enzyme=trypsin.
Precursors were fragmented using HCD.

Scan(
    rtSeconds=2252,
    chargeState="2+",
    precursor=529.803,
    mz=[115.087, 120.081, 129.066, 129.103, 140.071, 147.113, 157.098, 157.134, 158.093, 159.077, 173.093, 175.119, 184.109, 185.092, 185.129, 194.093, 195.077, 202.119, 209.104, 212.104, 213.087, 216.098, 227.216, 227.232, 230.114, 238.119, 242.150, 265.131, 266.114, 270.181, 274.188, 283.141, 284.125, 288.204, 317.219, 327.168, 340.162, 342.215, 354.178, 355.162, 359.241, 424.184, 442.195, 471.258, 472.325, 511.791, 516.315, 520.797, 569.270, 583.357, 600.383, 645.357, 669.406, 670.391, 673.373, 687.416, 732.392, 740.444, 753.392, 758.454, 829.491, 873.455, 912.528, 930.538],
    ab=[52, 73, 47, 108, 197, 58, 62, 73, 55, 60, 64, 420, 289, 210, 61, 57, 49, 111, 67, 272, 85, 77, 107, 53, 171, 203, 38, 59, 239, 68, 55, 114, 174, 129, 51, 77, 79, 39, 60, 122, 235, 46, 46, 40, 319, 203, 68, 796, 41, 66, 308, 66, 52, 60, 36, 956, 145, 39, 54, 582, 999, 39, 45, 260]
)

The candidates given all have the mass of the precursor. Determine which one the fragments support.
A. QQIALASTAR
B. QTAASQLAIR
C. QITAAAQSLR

Pick B, QTAASQLAIR.

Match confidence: 99%
Assigned peaks: 157.134 (LA-CO internal); 158.093 (y_1-NH3); 159.077 (AS internal); 173.093 (TA internal); 175.119 (y_1); 185.129 (LA internal); 202.119 (a_2); 212.104 (b_2-H2O); 213.087 (b_2-NH3); 216.098 (SQ internal); 230.114 (b_2); 242.150 (QL internal); 283.141 (b_3-H2O); 284.125 (b_3-NH3); 288.204 (y_2); 342.215 (y_3-NH3); 354.178 (b_4-H2O); 355.162 (b_4-NH3); 359.241 (y_3); 442.195 (b_5-NH3); 472.325 (y_4); 520.797 (precursor-H2O²⁺); 569.270 (b_6-H2O); 583.357 (y_5-NH3); 600.383 (y_5); 669.406 (y_6-H2O); 670.391 (y_6-NH3); 687.416 (y_6); 740.444 (y_7-H2O); 753.392 (b_8-H2O); 758.454 (y_7); 829.491 (y_8); 912.528 (y_9-H2O); 930.538 (y_9)